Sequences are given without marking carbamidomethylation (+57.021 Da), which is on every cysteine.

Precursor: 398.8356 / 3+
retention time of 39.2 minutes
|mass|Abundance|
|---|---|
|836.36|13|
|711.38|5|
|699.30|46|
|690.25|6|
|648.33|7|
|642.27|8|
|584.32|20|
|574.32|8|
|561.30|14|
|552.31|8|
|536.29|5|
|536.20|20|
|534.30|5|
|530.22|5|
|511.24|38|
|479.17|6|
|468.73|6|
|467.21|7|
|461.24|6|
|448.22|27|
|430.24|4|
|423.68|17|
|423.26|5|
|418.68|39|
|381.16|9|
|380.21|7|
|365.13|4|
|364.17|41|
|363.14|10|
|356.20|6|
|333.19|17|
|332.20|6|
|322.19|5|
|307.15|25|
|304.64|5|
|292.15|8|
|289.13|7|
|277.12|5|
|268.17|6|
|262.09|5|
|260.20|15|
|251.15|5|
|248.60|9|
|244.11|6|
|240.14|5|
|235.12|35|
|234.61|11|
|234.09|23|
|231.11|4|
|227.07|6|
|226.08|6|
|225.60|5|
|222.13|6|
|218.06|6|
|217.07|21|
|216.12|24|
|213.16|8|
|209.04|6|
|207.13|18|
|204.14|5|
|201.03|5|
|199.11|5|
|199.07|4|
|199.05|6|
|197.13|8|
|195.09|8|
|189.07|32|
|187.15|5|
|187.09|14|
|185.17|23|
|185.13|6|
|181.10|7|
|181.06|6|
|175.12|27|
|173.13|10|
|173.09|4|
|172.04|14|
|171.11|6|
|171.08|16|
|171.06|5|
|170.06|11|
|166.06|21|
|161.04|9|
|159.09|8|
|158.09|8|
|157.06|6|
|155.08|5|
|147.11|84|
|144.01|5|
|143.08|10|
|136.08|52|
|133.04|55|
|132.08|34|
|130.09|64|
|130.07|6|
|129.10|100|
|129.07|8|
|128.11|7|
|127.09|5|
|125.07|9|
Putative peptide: CTPHGMFGCK
Match probability: 99%
Lower-ranked matches: none
PTMs: only the fixed ones; Chemical formula: C49H75N15O14S3; Mass error: +5.8 ppm; Bonds covered: 8 of 9; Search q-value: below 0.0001; Measured neutral mass: 1193.485 Da; Order taken from the database: C1-T2
Peak labels: 147.11 is y1 | 307.15 is y2 | 364.17 is y3 | 511.24 is y4 | 642.27 is y5 | 699.30 is y6 | 836.36 is y7 | 418.68 is y7^2+ | 262.09 is b2 | 248.60 is b4^2+ | 277.12 is b5^2+ | 129.10 is y1-H2O | 130.09 is y1-NH3 | 289.13 is y2-H2O | 133.04 is a1 | 234.09 is a2 | 292.15 is internal-PHG | 365.13 is internal-FGC

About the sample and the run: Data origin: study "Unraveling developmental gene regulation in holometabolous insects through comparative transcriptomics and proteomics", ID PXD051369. Origin (species): Bombyx mori. Sample conditions: material: whole animal; time: egg, freshly laid (white); stage: egg. Proteins were proteolysed with trypsin. Precursors were fragmented using HCD; instrument: Orbitrap Exploris 480.